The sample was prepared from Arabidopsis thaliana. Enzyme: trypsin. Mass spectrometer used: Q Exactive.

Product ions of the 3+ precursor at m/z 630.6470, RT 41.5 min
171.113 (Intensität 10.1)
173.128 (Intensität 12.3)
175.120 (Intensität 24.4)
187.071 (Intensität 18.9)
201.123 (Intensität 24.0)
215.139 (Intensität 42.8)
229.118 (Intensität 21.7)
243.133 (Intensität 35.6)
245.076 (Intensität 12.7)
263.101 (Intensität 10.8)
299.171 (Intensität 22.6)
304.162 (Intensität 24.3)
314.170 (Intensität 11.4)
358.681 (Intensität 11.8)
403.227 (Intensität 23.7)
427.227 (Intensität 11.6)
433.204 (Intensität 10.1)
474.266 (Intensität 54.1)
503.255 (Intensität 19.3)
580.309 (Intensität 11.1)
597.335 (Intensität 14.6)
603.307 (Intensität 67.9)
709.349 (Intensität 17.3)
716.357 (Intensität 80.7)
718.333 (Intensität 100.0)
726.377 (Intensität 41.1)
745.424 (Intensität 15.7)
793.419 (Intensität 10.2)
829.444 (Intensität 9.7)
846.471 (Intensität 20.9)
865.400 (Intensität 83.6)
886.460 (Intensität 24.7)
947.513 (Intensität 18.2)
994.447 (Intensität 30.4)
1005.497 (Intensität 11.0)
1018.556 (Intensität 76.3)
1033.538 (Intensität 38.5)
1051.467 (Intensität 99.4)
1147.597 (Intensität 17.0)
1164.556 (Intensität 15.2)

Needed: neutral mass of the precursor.
The value is 1888.919 Da, the product of (m/z − 1.00728) and 3.

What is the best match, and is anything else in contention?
{"VAQLNAEIGEFDEAVER": 0.99}

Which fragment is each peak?
175.120 is y1 +R; 304.162 is y2 +E; 403.227 is y3 +V; 474.266 is y4 +A; 603.307 is y5 +E; 718.333 is y6 +D; 865.400 is y7 +F; 433.204 is y7++; 994.447 is y8 +E; 1051.467 is y9 +G; 1164.556 is y10 +I; 171.113 is b2 +VA; 299.171 is b3 +Q; 597.335 is b6 +LNA; 726.377 is b7 +E; 580.309 is b6-NH3; 709.349 is b7-NH3; 187.071 is int. GE; 201.123 is int. VE-CO; 229.118 is int. VE; 245.076 is int. DE; 263.101 is int. FD; 427.227 is int. AQLN
Likely co-fragmented peptide: IEATTWDALIK (2+), giving 243.133 is b2; 314.170 is b3; 745.424 is y6; 846.471 is y7; 947.513 is y8; 1018.556 is y9; 1147.597 is y10